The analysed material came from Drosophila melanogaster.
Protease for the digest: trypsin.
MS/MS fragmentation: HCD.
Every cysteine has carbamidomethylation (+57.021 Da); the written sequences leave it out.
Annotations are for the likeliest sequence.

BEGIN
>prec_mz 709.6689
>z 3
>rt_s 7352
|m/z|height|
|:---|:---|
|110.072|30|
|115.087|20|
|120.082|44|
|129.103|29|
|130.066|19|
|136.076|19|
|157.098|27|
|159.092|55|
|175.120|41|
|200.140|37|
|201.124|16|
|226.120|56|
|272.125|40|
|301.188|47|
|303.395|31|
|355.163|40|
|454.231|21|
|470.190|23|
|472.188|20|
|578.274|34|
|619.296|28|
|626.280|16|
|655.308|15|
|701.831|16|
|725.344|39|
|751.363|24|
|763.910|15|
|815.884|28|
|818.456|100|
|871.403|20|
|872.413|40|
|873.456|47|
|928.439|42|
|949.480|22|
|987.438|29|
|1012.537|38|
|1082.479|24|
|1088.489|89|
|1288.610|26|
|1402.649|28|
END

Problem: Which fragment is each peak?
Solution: 175.12 y1 +R | 578.27 y4 +CKD | 872.41 y6 +FF | 987.44 y7 +D | 1088.49 y8 +T | 1288.61 y10 +SI | 701.83 y11^2+ +N | 751.36 y12^2+ +V | 815.88 y13^2+ +E | 928.44 y15^2+ +PQ | 619.30 y15^3+ | 157.10 b2 +VG | 272.13 b3 +D | 626.28 b6 +PQE | 725.34 b7 +V | 1402.65 b13 | 871.40 y14-NH3^2+ | 129.10 a2 | 201.12 SI internal | 226.12 PQ internal | 355.16 PQE internal | 454.23 PQEV internal | 470.19 DPQE internal | 655.31 PQEVNS internal | 120.08 imm(F)

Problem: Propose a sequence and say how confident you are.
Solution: VGDPQEVNSITDFFCKDR
Chance of being right: 0.99